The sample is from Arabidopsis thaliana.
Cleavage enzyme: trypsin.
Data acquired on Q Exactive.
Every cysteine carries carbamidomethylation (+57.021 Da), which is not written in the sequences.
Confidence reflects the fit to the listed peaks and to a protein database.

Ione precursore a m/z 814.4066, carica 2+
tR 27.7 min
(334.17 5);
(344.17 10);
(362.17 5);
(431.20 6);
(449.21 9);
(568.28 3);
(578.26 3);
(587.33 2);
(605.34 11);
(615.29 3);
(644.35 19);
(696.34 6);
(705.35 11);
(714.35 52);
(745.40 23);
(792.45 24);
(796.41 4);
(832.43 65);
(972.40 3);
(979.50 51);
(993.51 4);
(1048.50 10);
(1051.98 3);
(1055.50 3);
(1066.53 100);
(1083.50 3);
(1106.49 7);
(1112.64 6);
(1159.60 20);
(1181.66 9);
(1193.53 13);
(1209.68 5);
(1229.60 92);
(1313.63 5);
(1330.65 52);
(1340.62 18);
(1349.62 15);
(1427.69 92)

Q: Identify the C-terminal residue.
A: Arginine (R).

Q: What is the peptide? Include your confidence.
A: TVPTYSFSTGNQIGR (confidence 90%)

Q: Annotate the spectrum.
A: {"587.33": "y5", "644.35": "y6", "745.40": "y7", "832.43": "y8", "979.50": "y9", "1066.53": "y10", "1229.60": "y11", "1330.65": "y12", "1427.69": "y13", "714.35": "y13²⁺", "705.35": "y13-H2O²⁺", "362.17": "int. PTY"}

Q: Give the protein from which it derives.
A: Protein VAC14 homolog (VAC14, Q9ZU97), residues 607 to 621; the same sequence is also encoded elsewhere (other genes: 3).

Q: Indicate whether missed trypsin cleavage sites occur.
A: Count: 0.

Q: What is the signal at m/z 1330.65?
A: The m/z 1330.65 peak is y12, meaning the last 12 residues (TYSFSTGNQIGR), charge 1+.